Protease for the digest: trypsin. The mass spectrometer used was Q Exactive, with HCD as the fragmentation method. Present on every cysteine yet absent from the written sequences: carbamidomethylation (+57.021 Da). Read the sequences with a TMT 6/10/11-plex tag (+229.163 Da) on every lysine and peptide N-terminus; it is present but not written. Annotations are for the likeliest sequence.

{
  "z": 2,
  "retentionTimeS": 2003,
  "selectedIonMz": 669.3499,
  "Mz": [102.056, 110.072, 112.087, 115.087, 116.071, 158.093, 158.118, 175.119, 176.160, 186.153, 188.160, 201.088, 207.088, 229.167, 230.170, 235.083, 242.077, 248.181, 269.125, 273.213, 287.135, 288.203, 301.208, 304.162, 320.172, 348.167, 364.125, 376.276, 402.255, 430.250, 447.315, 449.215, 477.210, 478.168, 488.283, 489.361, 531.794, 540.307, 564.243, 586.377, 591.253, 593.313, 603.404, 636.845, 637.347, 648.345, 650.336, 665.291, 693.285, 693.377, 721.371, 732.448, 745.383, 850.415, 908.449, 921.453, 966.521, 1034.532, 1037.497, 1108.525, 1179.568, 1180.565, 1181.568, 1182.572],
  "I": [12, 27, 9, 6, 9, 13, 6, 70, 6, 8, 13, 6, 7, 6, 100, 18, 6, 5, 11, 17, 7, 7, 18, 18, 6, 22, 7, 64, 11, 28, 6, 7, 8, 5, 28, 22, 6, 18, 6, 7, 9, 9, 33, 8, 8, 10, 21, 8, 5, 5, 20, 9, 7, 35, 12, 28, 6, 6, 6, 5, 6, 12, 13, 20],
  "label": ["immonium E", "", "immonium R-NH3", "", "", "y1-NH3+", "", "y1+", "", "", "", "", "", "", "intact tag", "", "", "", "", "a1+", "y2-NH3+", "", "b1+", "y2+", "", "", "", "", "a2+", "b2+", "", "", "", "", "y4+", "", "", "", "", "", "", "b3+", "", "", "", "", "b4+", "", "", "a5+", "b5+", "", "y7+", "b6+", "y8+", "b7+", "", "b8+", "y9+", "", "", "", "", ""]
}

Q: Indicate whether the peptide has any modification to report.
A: No reportable modification.

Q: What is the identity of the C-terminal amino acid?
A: R, that is, arginine.

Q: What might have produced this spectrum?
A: {"AEYGAEALER": "99%"}

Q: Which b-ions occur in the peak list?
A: b1, b2, b3, b4, b5, b6, b7 and b8.